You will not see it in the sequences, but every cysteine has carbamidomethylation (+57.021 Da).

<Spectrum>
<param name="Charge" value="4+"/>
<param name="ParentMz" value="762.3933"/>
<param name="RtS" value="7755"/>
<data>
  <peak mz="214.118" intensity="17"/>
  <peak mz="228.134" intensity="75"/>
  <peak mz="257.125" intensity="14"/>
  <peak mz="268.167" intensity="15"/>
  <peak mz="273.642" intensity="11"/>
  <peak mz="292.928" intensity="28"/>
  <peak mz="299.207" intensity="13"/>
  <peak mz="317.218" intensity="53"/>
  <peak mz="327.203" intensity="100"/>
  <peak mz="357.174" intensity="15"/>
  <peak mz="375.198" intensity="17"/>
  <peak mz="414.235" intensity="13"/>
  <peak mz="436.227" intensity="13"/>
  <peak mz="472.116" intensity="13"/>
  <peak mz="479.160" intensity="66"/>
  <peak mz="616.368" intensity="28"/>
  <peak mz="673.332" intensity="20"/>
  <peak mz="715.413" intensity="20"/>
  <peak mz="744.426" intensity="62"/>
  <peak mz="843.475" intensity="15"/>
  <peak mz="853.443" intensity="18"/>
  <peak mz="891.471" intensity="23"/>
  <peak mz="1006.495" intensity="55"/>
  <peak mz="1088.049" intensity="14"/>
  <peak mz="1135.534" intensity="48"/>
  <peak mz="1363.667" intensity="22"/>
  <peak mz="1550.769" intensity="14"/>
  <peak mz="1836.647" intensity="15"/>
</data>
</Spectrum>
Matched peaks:
mz,ion
317.218,y3
616.368,y6
744.426,y8
891.471,y9
1006.495,y10
1135.534,y11
228.134,b2
327.203,b3
715.413,b6
843.475,b8
673.332,y13-17^2
299.207,a3
214.118,internal VN
257.125,internal QQ
414.235,internal ISVN
Leading candidate: NLVFQIGANATQQISVNIEDM[Oxidation]GADALGIK
Reliability: probable
Modified residues: oxidation on M21 | Formula: C131H216N36O45S | Share of listed intensity explained: 68% | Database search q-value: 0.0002 | From protein: Flagellin (hag, P02968) | Residues: 154-182 | Species: Bacillus subtilis | Neutral mass: 3045.544 Da | Stretches of unproven order: N1-L2, F4-I6, G7-A8, N9-I18, G22-A23, D24-L26, G27-K29

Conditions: Organisms in this study: Escherichia coli and Bacillus subtilis subsp. subtilis 6051-HGW. Recorded for this sample: strain: K12; material: cells; medium: M9 minimal medium with glucose; treatment: glucose-2-13C labeling; dose: 0% 13C2 glucose (natural abundance). The protein sample was treated with trypsin for digestion. Mass spectrometer: Q Exactive Plus. Fragmentation method: HCD.